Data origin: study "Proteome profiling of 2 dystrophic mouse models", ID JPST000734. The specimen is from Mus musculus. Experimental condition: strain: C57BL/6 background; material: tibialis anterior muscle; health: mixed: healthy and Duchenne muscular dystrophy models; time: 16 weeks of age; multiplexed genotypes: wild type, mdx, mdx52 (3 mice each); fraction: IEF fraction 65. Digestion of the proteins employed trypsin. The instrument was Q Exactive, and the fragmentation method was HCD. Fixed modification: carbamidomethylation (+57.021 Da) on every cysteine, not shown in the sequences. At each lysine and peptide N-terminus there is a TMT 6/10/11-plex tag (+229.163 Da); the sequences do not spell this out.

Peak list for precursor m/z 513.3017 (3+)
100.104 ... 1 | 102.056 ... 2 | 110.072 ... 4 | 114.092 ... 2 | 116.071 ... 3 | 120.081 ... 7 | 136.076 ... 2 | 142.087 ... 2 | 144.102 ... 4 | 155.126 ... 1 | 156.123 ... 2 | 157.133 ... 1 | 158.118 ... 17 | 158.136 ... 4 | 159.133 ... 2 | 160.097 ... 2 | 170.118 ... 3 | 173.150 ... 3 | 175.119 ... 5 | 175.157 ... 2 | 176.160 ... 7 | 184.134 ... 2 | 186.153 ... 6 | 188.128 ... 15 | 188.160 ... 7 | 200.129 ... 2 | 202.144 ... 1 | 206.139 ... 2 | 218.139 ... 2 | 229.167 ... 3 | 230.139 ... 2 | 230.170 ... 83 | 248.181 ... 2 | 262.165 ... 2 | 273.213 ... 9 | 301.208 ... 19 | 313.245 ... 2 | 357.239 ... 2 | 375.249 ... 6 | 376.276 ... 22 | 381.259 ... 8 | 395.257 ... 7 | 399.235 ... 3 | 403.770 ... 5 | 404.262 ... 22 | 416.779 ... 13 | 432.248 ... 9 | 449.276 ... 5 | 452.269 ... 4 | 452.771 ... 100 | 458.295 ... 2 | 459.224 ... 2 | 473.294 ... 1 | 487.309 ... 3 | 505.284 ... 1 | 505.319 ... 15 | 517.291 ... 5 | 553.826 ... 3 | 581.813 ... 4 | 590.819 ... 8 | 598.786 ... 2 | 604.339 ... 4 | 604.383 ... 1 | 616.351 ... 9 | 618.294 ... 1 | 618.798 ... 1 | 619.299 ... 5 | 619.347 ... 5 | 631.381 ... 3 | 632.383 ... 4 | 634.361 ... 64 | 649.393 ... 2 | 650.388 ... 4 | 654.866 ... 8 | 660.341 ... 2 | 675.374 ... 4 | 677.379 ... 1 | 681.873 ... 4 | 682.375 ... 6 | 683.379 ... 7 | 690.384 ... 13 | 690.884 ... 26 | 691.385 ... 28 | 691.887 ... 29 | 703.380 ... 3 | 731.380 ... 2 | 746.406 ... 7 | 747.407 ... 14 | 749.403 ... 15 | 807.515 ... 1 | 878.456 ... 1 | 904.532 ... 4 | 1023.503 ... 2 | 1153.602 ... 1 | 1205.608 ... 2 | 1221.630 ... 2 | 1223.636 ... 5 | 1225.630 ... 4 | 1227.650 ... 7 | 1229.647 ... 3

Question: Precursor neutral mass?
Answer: M = (m/z − 1.00728) × 3 = 1536.883 Da.

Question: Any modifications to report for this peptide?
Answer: Nope.

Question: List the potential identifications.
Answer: AMKDEEK
Probability correct: 99%

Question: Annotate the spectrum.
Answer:
376.276  y1
505.319  y2
634.361  y3
553.826  y5^2
619.347  y6^2
301.208  b1
432.248  b2
395.257  b3^2
904.532  b4
452.771  b4^2
517.291  b5^2
581.813  b6^2
487.309  y2-18
616.351  y3-18
731.380  y4-18
273.213  a1
102.056  E immonium
230.170  cleaved tag